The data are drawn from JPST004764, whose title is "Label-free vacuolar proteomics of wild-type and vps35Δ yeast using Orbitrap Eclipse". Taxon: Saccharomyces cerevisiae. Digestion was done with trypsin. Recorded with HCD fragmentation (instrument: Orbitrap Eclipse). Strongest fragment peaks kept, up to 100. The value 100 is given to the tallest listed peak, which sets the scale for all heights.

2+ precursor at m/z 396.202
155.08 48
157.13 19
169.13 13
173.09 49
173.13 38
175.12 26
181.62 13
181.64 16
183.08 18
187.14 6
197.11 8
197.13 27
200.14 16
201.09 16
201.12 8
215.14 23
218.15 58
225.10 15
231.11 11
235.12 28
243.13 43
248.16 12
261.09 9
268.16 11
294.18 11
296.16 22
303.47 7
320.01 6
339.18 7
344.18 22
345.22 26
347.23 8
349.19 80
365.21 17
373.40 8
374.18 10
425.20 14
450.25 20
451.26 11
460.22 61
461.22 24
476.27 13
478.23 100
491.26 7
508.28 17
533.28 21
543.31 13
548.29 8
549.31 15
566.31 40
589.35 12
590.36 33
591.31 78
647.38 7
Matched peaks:
- 218.15: y2
- 349.19: y3
- 478.23: y4
- 591.31: y5
- 296.16: y5^2+
- 201.09: b2
- 200.14: y2-H2O
- 201.12: y2-NH3
- 460.22: y4-H2O
- 183.08: b2-H2O
- 425.20: b4-H2O
- 173.09: a2
- 215.14: internal-LE-CO
- 243.13: internal-LE
- 261.09: internal-EM
- 374.18: internal-LEM
Interpretation: EALEMAK (prob. 90%)
Monoisotopic mass: 790.3895 Da
Bond coverage: 4 of 6
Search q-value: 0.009
Protein: Putative Xaa-Pro aminopeptidase FRA1 (FRA1, Q07825)
Observed mass: 790.389 Da
Residues whose order the peaks leave open: E1-A2, A6-K7